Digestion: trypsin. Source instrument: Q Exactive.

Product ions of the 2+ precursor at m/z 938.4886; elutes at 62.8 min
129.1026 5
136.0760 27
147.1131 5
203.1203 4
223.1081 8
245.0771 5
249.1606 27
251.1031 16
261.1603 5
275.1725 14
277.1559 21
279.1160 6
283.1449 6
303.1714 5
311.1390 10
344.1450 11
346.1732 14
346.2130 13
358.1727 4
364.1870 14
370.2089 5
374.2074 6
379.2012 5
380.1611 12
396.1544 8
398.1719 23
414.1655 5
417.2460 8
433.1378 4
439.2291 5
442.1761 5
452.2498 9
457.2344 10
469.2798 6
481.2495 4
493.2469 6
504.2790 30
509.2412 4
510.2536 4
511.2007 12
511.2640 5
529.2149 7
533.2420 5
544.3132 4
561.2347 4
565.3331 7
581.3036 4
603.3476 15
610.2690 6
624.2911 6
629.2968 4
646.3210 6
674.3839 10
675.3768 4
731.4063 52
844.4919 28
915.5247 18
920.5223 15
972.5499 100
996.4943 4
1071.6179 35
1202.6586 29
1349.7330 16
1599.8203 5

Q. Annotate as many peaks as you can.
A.
mz,ion
129.1026,y1-H2O
136.0760,imm(Y)
147.1131,y1
223.1081,int(YS-CO)
249.1606,a2
251.1031,int(YS)
275.1725,y3
277.1559,b2
279.1160,int(FM)
283.1449,int(YF-CO)
311.1390,int(YF)
346.1732,b3-H2O
346.2130,y4
364.1870,b3
380.1611,int(SYF-H2O)
396.1544,int(YSY-H2O)
398.1719,int(SYF)
414.1655,int(YSY)
417.2460,y5
504.2790,y6
509.2412,b4-H2O
529.2149,int(SYFM)
561.2347,int(YSYF)
603.3476,y7
674.3839,y8
731.4063,y9
844.4919,y10
915.5247,y11
972.5499,y12
1071.6179,y13
1202.6586,y14
1349.7330,y15
1599.8203,y17

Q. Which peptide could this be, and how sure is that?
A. LYSYFMVGALGAVSAAGAK
Confidence: very high

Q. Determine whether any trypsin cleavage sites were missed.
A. None.

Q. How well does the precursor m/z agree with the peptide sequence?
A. Referenced to the computed m/z of 938.4873, the error is +1.4 ppm.